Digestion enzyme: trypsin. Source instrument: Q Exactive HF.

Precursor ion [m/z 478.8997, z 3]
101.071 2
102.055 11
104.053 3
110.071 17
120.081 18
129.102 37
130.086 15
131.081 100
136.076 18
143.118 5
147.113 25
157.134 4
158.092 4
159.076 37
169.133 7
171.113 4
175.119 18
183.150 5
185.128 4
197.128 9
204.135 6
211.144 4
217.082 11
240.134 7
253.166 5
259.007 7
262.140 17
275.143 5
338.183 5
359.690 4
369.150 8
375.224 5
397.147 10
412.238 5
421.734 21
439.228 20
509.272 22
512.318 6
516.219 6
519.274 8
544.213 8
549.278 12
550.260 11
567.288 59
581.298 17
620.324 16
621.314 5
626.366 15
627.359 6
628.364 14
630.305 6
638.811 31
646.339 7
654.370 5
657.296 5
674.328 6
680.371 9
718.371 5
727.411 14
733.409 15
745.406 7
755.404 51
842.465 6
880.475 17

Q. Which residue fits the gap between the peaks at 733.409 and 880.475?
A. The spacing of 147.066 matches phenylalanine (F), whose residue mass is 147.068.

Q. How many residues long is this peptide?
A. 14 residues in total.

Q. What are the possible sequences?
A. SADGSHFLTGSLDK [very strong]

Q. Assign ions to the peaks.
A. imm H at 110.071; imm F at 120.081; y1-H2O+ at 129.102; y1-NH3+ at 130.086; a2+ at 131.081; y1+ at 147.113; b2+ at 159.076; y2+ at 262.140; y3+ at 375.224; internal DGSH at 397.147; y9++ at 509.272; y5+ at 519.274; y11++ at 581.298; y6+ at 620.324; y12-NH3++ at 630.305; y12++ at 638.811; y13++ at 674.328; y7+ at 733.409; y8+ at 880.475

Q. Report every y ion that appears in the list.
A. y1, y2, y3, y5, y6, y7, y8, y9, y11, y12 and y13.

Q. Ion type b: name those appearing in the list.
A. b2.

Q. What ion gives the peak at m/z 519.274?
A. The peak at m/z 519.274 belongs to y5+, i.e. the last 5 residues (GSLDK), charge 1+.